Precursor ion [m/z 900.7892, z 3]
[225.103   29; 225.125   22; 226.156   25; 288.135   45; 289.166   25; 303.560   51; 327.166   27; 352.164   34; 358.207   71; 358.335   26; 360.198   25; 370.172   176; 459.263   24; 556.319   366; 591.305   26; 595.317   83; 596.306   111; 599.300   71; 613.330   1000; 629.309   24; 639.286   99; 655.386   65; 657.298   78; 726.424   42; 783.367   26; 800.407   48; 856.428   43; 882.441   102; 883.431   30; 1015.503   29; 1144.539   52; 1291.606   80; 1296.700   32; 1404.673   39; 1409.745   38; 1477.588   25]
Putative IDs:
- KVGWNSQPTQAVIFEDC(pam)AVPVANR (very strong)
Mods: propionamide on C17; Elemental formula: C119H186N34O36S; Calculated mass: 2699.3490 Da; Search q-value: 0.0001; Protein match: Isobutyryl-CoA dehydrogenase, mitochondrial (ACAD8, Q0NXR6); Protein positions: 236-259; Species: Bos taurus; Observed mass: 2699.346 Da
Interpreted peaks:
289.166: y2
327.166: int. QPT
360.198: y3
459.263: y4
556.319: y5
599.300: b11++
655.386: y6
726.424: y7
783.367: b7-NH3
800.407: b7
883.431: y8-NH3
1015.503: y9
1144.539: y10
1291.606: y11
1404.673: y12
1409.745: b13

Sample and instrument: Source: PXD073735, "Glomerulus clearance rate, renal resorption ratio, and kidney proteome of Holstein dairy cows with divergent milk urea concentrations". The sample was sourced from Bos taurus. Conditions of this sample: strain: German Holstein; material: kidney cortex and medulla; medium: total mixed ration, 15% crude protein. The peptides come from proteins digested with trypsin. Which instrument? Q Exactive HF.